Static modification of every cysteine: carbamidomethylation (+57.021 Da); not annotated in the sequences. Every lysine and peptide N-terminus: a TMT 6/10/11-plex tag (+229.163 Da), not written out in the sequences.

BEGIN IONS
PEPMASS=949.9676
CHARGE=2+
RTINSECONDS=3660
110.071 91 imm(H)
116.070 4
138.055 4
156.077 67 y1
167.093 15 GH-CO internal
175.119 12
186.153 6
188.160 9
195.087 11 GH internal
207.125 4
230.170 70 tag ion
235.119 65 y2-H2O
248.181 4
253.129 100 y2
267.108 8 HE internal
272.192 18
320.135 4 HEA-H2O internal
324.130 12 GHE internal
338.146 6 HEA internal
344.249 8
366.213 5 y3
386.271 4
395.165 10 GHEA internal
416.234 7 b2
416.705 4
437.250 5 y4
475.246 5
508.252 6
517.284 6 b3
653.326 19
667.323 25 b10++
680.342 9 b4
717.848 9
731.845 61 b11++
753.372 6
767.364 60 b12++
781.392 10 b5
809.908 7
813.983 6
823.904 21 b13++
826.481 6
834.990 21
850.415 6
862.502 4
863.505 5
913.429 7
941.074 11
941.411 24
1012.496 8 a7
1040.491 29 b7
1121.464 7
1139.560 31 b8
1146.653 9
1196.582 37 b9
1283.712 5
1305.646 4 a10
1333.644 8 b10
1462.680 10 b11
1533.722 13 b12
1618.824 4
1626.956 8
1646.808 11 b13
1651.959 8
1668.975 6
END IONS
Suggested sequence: GETYTCVVGHEALPH
Match confidence: almost certain
Modifications: only the fixed ones
Monoisotopic mass: 1897.9195 Da
Precursor mass error: +0.6 ppm
Cleavages seen: 12 of 14
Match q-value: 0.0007
Observed mass: 1897.921 Da
Order not shown by the fragments: G1-E2, C6-V7

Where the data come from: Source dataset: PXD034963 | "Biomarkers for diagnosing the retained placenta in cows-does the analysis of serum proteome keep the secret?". Sample organism: Bos taurus. Conditions of this sample: material: serum; time: 12-24 h after calving; mixed groups: retained placenta and physiologic puerperium samples plus pooled internal standard. Digestion enzyme: trypsin. These spectra were measured on Q Exactive.